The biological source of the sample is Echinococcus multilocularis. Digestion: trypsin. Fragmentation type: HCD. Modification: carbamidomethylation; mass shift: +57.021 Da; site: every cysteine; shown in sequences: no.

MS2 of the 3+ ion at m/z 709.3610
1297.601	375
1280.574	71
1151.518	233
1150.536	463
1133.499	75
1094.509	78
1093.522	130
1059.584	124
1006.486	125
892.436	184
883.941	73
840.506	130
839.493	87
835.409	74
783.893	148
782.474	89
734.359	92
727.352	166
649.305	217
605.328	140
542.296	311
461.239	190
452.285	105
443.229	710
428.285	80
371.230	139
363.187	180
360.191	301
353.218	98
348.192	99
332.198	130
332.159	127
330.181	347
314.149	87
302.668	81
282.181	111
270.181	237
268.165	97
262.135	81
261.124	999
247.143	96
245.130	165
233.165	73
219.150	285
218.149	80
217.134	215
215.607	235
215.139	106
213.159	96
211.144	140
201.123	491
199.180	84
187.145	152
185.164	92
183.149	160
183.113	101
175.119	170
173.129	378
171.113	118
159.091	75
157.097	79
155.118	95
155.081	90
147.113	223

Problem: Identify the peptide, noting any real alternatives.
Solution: (+42.01)-AFVTVLGVFGSNGTENKTDK
Conf.: confident, 99%
Also possible: none

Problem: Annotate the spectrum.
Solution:
ion	m/z
y1	147.113
y3	363.187
y5	605.328
y6	734.359
y7	835.409
y8	892.436
y9	1006.486
y10	1093.522
y11	1150.536
y12	1297.601
y12 2+	649.305
y14 2+	727.352
y15 2+	783.893
y17 2+	883.941
b2	261.124
b3	360.191
b4	461.239
y11-NH3	1133.499
y12-NH3	1280.574
b4-H2O	443.229
b5-H2O	542.296
a3	332.198
int GV	157.097
int LG	171.113
int VT-CO	173.129
int VT-H2O	183.113
int VL-CO	185.164
int VT	201.123
int VL	213.159
int FV-CO	219.150
int FV	247.143
int VLG	270.181
int FVT-H2O	330.181
int FVT	348.192
int TVLG	371.230

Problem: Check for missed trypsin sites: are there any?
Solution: 1 (after K17).

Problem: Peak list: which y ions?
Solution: y1, y3, y5, y6, y7, y8, y9, y10, y11, y12, y14, y15 and y17.

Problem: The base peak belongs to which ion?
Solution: m/z 261.124 is assigned as b2, that is, the first 2 residues (AF), charge 1+.

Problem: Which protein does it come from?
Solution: Microtubule associated protein 1S (EmuJ_000346700, A0A068XZZ3), residues 2 to 21.